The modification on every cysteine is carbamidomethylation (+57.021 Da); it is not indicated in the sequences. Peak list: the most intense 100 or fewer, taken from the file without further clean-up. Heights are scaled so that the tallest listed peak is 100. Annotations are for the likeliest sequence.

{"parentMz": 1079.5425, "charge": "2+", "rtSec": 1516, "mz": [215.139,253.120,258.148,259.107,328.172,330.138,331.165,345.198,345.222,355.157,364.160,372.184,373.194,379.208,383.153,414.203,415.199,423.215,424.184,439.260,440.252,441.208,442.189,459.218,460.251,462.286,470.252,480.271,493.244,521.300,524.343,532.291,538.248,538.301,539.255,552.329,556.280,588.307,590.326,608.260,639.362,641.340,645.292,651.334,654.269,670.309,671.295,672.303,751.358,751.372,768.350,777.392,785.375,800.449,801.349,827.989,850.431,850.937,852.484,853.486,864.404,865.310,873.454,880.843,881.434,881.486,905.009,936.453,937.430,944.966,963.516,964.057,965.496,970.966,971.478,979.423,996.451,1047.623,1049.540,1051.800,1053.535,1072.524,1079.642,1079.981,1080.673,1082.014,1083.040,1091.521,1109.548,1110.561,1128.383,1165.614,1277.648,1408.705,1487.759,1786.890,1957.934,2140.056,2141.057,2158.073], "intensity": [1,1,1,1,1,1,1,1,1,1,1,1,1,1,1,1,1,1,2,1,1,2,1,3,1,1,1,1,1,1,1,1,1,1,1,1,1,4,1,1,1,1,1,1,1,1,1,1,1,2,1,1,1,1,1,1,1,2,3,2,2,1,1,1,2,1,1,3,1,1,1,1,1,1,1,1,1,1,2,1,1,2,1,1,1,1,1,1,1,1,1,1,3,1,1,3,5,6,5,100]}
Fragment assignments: y3 +GLR (345.222), y4 +D (460.251), y6 +GA (588.307), y7 +Y (751.372), y9 +AN (936.453), y10 +I (1049.540), y12 +DL (1277.648), y14 +PL (1487.759), y16²⁺ +PD (850.431), y17 +S (1786.890), y19 +GN (1957.934), b3 +SLG (258.148), b4 +N (372.184), b5 +S (459.218), b6 +P (556.280), b7 +D (671.295), b8 +P (768.350), b9 +L (881.434), b10 +D (996.451), b11 +L (1109.548), y19-NH3²⁺ (970.966), b4-NH3 (355.157), b5-H2O (441.208), b5-NH3 (442.189), b7-NH3 (654.269), b9-NH3 (864.404), b10-NH3 (979.423), b11-H2O (1091.521), precursor (2158.073), internal PDPLD (538.248), internal PDPLDL (651.334), b7 13C (672.303), b11 13C (1110.561)
Sequence: SLGNSPDPLDLIANYGADGLR (confident, 99%)
Modifications: none
Calculated monoisotopic mass: 2157.0702 Da
Explained intensity: 73%
Backbone bonds with an ion: 15 of 20
Taxon: Akkermansia muciniphila
Observed mass: 2157.070 Da
Order taken from the database: S1-L2, A13-N14, G16-A17, G19-R21

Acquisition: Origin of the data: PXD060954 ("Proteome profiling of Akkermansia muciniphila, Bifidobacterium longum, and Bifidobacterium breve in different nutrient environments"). The specimen is from Akkermansia muciniphila ATCC BAA-835. The sample: strain: ATCC BAA-835; treatment: monoculture; medium: BHI base medium; material: cell pellet; time: 24 h. Proteins were cut into peptides with trypsin. The spectra were recorded on timsTOF Pro.